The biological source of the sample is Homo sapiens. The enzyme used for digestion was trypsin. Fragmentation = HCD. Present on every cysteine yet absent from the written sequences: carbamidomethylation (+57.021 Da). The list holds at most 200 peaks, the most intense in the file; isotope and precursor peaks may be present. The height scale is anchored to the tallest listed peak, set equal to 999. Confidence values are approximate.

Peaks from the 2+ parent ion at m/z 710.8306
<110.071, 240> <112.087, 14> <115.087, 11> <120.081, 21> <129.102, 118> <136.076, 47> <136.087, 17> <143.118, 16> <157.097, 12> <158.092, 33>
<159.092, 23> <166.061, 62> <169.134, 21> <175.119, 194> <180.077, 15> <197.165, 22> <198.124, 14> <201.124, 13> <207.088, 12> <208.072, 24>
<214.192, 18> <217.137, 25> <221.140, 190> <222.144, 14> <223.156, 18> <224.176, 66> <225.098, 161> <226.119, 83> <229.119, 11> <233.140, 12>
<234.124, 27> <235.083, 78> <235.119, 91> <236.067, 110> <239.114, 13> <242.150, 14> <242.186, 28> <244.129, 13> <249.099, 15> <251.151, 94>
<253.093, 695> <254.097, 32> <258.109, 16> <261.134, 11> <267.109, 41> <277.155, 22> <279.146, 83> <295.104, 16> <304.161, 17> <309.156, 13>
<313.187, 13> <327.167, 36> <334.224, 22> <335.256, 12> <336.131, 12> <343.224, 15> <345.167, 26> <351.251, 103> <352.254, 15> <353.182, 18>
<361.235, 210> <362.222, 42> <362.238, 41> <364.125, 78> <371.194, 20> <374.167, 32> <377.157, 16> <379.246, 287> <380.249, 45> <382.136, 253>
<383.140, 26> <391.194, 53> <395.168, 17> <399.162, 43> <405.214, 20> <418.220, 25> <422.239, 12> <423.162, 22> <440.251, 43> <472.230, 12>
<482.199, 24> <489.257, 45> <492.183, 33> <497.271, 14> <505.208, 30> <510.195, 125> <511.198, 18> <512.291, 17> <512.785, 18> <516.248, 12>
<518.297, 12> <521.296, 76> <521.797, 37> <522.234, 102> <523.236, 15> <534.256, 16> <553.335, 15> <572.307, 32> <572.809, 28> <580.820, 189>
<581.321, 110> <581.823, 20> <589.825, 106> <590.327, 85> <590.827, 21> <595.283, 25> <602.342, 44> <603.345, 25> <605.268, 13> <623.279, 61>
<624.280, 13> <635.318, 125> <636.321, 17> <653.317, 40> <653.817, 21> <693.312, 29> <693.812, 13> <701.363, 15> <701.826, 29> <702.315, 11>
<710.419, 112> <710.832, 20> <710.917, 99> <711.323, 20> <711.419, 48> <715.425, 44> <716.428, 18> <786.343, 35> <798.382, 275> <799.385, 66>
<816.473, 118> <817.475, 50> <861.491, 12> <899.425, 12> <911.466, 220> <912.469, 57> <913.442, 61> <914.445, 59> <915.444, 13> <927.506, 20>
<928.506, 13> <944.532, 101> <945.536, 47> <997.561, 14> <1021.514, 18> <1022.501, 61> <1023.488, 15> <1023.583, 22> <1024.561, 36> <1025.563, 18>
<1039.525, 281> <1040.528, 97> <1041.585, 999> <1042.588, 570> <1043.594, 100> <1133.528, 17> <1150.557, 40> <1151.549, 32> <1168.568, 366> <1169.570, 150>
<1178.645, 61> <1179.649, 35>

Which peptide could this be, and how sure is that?
DHEQLYIMSER
Assignment confidence: almost certain, 99%

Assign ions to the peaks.
175.119: y_1; 304.161: y_2; 391.194: y_3; 522.234: y_4; 635.318: y_5; 798.382: y_6; 911.466: y_7; 1039.525: y_8; 1168.568: y_9; 653.317: y_10²⁺; 253.093: b_2; 382.136: b_3; 510.195: b_4; 623.279: b_5; 786.343: b_6; 899.425: b_7; 158.092: y_1-NH3; 374.167: y_3-NH3; 505.208: y_4-NH3; 309.156: y_5-H2O²⁺; 1021.514: y_8-H2O; 1022.501: y_8-NH3; 1150.557: y_9-H2O; 235.083: b_2-H2O; 364.125: b_3-H2O; 492.183: b_4-H2O; 605.268: b_5-H2O; 225.098: a_2; 482.199: a_4; 595.283: a_5; 701.826: parent-H2O²⁺; 702.315: parent-NH3²⁺; 710.832: parent²⁺; 239.114: internal HE-CO; 242.150: internal QL; 249.099: internal HE-H2O; 258.109: internal EQ; 267.109: internal HE; 277.155: internal LY; 353.182: internal EQL-H2O; 371.194: internal EQL; 377.157: internal HEQ-H2O; 395.168: internal HEQ; 405.214: internal QLY; 518.297: internal QLYI; 534.256: internal EQLY; 110.071: imm. H; 112.087: imm. R-NH3; 136.076: imm. Y; 254.097: b_2 13C; 383.140: b_3 13C; 511.198: b_4 13C; 523.236: y_4 13C; 624.280: b_5 13C; 636.321: y_5 13C; 653.817: y_10²⁺ 13C; 799.385: y_6 13C; 912.469: y_7 13C; 1040.528: y_8 13C; 1169.570: y_9 13C

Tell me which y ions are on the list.
y1, y2, y3, y4, y5, y6, y7, y8, y9 and y10.

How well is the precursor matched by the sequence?
Theory gives m/z 710.8299; the error is then +1.0 ppm.